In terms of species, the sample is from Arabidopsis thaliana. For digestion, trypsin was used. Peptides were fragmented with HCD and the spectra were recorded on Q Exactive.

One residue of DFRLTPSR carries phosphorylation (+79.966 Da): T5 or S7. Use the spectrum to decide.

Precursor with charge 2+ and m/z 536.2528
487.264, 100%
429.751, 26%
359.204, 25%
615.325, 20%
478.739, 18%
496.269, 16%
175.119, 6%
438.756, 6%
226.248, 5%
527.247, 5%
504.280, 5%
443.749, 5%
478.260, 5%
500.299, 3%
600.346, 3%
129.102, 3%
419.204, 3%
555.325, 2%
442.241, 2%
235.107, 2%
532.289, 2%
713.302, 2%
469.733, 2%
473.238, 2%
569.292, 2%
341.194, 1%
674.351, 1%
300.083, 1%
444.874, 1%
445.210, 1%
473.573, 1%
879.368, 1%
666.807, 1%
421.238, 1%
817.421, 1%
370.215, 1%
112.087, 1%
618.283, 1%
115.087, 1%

y3 at 359.204 and b5 at 713.302 can be matched with the modification on T5, but not with it on S7. Position of the modification: T5. Written out: DFRLT[Phospho]PSR.

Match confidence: 99%
Fragment ions: 112.087 (R-17 immonium), 175.119 (y1), 235.107 (a2), 341.194 (y3-18), 359.204 (y3), 419.204 (b3), 429.751 (y7-98^2), 442.241 (y4-98), 469.733 (y7-18^2), 478.739 (y7^2), 487.264 (p-98^2), 527.247 (p-18^2), 532.289 (b4), 555.325 (y5-98), 615.325 (b5-98), 713.302 (b5), 879.368 (b7-18)